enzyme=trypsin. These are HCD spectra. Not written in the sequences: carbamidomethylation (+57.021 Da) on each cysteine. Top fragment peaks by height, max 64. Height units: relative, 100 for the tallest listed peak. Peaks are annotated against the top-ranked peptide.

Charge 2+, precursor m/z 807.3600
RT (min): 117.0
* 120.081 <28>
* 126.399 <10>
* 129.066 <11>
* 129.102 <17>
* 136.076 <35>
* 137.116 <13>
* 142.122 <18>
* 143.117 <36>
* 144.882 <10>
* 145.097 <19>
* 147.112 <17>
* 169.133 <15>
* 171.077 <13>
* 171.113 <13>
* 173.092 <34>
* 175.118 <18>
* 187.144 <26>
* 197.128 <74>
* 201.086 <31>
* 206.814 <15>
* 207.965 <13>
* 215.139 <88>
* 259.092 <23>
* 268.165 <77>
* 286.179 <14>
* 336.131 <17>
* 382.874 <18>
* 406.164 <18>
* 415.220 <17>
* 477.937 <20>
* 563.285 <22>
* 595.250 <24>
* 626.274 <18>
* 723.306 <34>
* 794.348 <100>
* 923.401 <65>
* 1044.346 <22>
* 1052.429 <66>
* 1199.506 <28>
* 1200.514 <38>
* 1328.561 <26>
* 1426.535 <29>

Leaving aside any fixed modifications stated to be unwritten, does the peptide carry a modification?
Yes. Modification list: deamidation on Q9.

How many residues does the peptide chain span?
Residue count: 14.

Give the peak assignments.
- y1 +R, 175.118
- y6, 723.306
- y7 +A, 794.348
- y8 +E, 923.401
- y9 +E, 1052.429
- y10 +F, 1199.506
- y11 +E, 1328.561
- b2 +LT, 215.139
- b3 +A, 286.179
- b4 +E, 415.220
- b2-H2O, 197.128
- b3-H2O, 268.165
- a2, 187.144
- internal-TA-CO, 145.097
- internal-TA, 173.092
- internal-AE, 201.086
- internal-EE, 259.092
- internal-EFE, 406.164
- imm(F), 120.081
- y10 M+1, 1200.514

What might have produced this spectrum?
LTAEFEEAQ(+0.98)TSACR
Confidence in the match: 99%

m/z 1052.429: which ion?
m/z 1052.429 is identified as y9, representing the last 9 residues (EEAQTSACR), charge 1+.

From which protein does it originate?
Ribosome-binding protein 1 (RRBP1, Q9P2E9), residues 1311 to 1324.